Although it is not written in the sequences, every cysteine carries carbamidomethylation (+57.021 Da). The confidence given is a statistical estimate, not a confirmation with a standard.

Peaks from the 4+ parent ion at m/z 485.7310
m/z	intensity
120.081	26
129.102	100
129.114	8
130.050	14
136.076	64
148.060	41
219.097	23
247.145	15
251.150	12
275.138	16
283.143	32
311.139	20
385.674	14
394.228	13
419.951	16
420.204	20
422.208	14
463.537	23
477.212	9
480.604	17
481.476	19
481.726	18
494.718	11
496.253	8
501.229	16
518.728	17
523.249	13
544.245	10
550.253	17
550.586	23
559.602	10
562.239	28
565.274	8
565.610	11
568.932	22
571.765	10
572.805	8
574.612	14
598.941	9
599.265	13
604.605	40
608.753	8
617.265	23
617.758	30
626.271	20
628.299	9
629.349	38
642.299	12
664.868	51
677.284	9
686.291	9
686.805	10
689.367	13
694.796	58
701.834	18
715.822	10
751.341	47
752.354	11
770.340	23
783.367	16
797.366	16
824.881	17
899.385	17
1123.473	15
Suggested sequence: KYFLHQSHEEREHAE
Confidence: very strong, 99%
Competing matches: none in contention
Modifications: none
Chemical formula: C85H122N26O27
Precursor error: -1.2 ppm
Matched intensity: 59%
Cleavages seen: 11 of 14
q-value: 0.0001
From protein: Ferritin heavy chain (FTH1, P02794)
Residues: 54-68
Observed mass: 1938.895 Da
Residues the ladder does not order: E10-H13
Assignments:
y1 148.060
y2 219.097
y6 770.340
y6 2+ 385.674
y7 899.385
y8 2+ 518.728
y9 1123.473
y9 2+ 562.239
y10 2+ 626.271
y11 2+ 694.796
y11 3+ 463.537
y12 2+ 751.341
y12 3+ 501.229
y13 2+ 824.881
y13 3+ 550.253
y14 3+ 604.605
b5 689.367
b13 3+ 574.612
y1-H2O 130.050
y10-H2O 2+ 617.265
y10-NH3 2+ 617.758
y11-NH3 2+ 686.291
b2-NH3 275.138
b3-NH3 422.208
precursor-NH3 4+ 481.476
internal LH 251.150
internal YF-CO 283.143
internal YF 311.139
imm F 120.081
imm R 129.114
imm Y 136.076
precursor-NH3 4+ iso1 481.726
y13 3+ iso1 550.586

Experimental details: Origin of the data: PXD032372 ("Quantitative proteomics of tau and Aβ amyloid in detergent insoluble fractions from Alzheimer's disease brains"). The sample derives from Homo sapiens. Recorded for this sample: material: frontal cortex; clinical group: Alzheimer's disease. Digestion: Lys-N. Instrument: Orbitrap Eclipse; fragmentation: HCD.